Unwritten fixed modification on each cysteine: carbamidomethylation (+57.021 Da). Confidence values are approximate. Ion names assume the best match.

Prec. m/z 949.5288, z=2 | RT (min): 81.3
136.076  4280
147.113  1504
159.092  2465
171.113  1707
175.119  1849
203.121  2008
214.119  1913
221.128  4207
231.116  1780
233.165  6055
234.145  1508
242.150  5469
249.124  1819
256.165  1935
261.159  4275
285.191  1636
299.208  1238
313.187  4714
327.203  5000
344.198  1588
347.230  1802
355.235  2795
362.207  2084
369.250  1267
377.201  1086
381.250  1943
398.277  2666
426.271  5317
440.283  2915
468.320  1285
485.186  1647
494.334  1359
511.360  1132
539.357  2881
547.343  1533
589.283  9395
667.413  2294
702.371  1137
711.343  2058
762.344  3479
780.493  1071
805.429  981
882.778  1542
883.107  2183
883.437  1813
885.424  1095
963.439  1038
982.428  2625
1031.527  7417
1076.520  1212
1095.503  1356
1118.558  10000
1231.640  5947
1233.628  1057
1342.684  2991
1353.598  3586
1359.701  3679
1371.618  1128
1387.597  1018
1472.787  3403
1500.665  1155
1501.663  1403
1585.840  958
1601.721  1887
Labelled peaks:
147.113	y1
234.145	y2
347.230	y3
547.343	y5
805.429	y7
1031.527	y9
1118.558	y10
1231.640	y11
1359.701	y12
1472.787	y13
171.113	b2
242.150	b3
313.187	b4
426.271	b5
539.357	b6
667.413	b7
780.493	b8
1342.684	y12-17
285.191	a4
398.277	a5
511.360	a6
214.119	internal AAA
256.165	internal AAL
327.203	internal AAAL
355.235	internal LLQ
369.250	internal AALL
468.320	internal LLQL
485.186	internal PEEE
Best hit: VAAALLQLSPEEESILSK
Reliability: 0.99
Other possibilities: none found
Precursor error: +1.2 ppm
Share of listed intensity explained: 51%
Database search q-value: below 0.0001
Protein match: NADH dehydrogenase [ubiquinone] 1 alpha subcomplex assembly factor 3 (Esi_0289_0041, D7FV73)
Location: 195-212
Organism: Ectocarpus siliculosus
Neutral mass: 1897.043 Da
Order taken from the database: V1-A2, P10-E11, S14-I15

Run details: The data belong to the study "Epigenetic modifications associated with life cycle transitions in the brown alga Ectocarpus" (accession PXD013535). The origin of the sample is Ectocarpus siliculosus. Experimental condition: strain: Ec32; material: histones from isolated nuclei; extract: acid-extracted histones, SDS-PAGE gel band, protease digest. Digestion protease: trypsin. Run on Q Exactive HF-X, fragmented with HCD.